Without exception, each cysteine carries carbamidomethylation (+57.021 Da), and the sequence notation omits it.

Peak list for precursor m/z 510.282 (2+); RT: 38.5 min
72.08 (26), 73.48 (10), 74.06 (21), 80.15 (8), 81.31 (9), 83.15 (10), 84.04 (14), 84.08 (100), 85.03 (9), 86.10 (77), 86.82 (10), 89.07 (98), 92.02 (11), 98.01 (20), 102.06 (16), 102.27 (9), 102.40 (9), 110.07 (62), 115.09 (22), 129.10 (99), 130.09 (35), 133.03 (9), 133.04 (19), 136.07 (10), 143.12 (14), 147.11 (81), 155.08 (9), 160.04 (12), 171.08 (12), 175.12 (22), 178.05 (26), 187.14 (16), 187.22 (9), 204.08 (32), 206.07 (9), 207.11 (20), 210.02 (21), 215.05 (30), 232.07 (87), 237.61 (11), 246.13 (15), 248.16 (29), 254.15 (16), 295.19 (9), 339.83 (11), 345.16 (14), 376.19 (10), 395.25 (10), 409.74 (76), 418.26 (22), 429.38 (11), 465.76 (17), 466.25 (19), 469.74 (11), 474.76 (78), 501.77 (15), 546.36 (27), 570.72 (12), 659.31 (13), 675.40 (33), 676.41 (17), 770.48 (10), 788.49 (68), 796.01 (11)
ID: ACLEKGITK, probability 99%
Modifications: only the fixed ones; Cleavages seen: 8 of 8; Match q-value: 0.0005; Observed mass: 1018.549 Da; Residues whose order the peaks leave open: none
Labelled peaks: 74.06 (immonium T) | 84.04 (immonium E-H2O) | 84.08 (immonium K-NH3) | 86.10 (immonium L/I) | 102.06 (immonium E) | 129.10 (y1-H2O) | 130.09 (y1-NH3) | 133.04 (immonium C(cam)) | 147.11 (y1) | 204.08 (a2) | 232.07 (b2) | 248.16 (y2) | 345.16 (b3) | 418.26 (y4) | 465.76 (y8-H2O^2) | 466.25 (y8-NH3^2) | 474.76 (y8^2) | 501.77 (parent-NH3^2) | 546.36 (y5) | 659.31 (b6) | 675.40 (y6) | 770.48 (y7-H2O) | 788.49 (y7)

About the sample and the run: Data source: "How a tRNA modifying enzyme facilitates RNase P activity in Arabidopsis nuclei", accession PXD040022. Sample species: Nicotiana benthamiana. The study examines protein partners of Arabidopsis nuclear RNase P and RNase Z, focusing on the tRNA methyltransferase TRM1A. Tagged Arabidopsis TRM1A (CFP-HA) was transiently expressed in Nicotiana benthamiana leaves, alone or together with FLAG-tagged nuclear RNase Z (TRZ3), and co-purifying proteins were identified by immunoprecipitation and mass spectrometry in triplicate. Experimental condition: material: leaves; extract: immunoprecipitation. The digesting enzyme was trypsin. Instrument | Q Exactive.